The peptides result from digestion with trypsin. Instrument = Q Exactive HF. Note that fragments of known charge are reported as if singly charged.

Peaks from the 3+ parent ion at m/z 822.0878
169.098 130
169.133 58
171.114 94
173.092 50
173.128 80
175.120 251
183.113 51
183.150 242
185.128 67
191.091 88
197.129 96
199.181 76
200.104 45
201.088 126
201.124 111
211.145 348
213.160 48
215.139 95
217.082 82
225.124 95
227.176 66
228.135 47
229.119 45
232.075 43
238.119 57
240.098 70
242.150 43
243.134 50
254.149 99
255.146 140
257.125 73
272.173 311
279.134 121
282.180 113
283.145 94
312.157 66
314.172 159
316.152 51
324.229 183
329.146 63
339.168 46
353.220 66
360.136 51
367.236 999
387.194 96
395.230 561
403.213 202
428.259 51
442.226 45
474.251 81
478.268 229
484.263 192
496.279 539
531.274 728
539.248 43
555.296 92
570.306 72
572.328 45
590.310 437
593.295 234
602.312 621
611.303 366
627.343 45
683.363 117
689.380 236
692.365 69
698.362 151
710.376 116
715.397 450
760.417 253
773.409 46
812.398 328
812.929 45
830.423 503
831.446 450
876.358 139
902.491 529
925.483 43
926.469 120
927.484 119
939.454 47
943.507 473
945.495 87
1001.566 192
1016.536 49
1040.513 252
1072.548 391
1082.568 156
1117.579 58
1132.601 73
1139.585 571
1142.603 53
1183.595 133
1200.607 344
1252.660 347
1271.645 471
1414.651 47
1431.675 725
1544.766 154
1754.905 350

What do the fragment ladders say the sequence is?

A precursor at m/z 822.0878 with charge 3+ means a neutral mass of 2463.242 Da.

y ladder, read from the C-terminal end, beginning with water plus a proton (19.018):
y1 175.120: +156.102 = R
y2 272.173: +97.053 = P
y3 403.213: +131.040 = M
y4 474.251: +71.038 = A
y5 531.274: +57.023 = G
y6 602.312: +71.038 = A
y7 715.397: +113.085 = L/I
y8 830.423: +115.026 = D
y9 943.507: +113.084 = L/I
y10 1072.548: +129.041 = E
y11 1200.607: +128.059 = Q
y12 1271.645: +71.038 = A
y13 1431.675: +160.030 = C(+57.02)
y14 1544.766: +113.091 = L/I
y16 1754.905: +210.139 = a gap (could be L/I + P, in either order)
Step from the last y ion to MH+: 709.34 = an unassigned stretch

Start at 1.007 (a proton) and follow the b series from the N-terminus:
b(n) 225.124: +224.117 = an unassigned stretch
b(n) 395.230: +170.106 = a gap (could be A + V, or G + L/I, in either order)
b(n) 496.279: +101.049 = T
b(n) 611.303: +115.024 = D
b(n) 710.376: +99.073 = V

So far the sequence reads [224.117][170.106]TDV[210.139]LC(cam)AQELDLAGAMPR, with masses in place of the unread parts. Mass does not tell L from I, so L stands for either.

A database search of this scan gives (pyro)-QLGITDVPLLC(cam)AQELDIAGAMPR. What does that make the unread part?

- (pyro)-QL: calculated 224.116, observed 224.117
- GI: calculated 170.106, observed 170.106
- PL: calculated 210.137, observed 210.139
The whole peptide comes to 2463.250 Da, against 2463.242 measured.

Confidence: very high
Labelled peaks: 367.236 = a4, 531.274 = y5, 1431.675 = y13, 602.312 = y6, 395.230 = b4, 496.279 = b5, 830.423 = y8, 943.507 = y9, 1271.645 = y12, 715.397 = y7, 1072.548 = y10, 611.303 = b6, 1754.905 = y16, 211.145 = int(PL), 1200.607 = y11, 272.173 = y2, 175.120 = y1, 183.150 = int(PL-CO), 593.295 = b6-H2O, 478.268 = b5-H2O, 403.213 = y3, 484.263 = int(PLLC(cam)), 324.229 = int(PLL), 1544.766 = y14, 698.362 = y7-NH3, 255.146 = y2-NH3, 1183.595 = y11-NH3, 927.484 = y17++, 683.363 = int(PLLC(cam)AQ), 710.376 = b7, 254.149 = a3, 197.129 = a2, 225.124 = b2, 215.139 = int(IT), 171.114 = int(LG), 555.296 = int(PLLC(cam)A), 217.082 = int(TD), 474.251 = y4, 199.181 = int(LL-CO), 692.365 = b7-H2O, 185.128 = int(IA), 227.176 = int(LL), 312.157 = int(DVP), 329.146 = int(AQE), 316.152 = int(TDV), 360.136 = int(C(cam)AQ), 243.134 = int(EL), 1414.651 = y13-NH3, 229.119 = y4-NH3++, 200.104 = int(AQ), 232.075 = int(C(cam)A), 242.150 = int(IAG)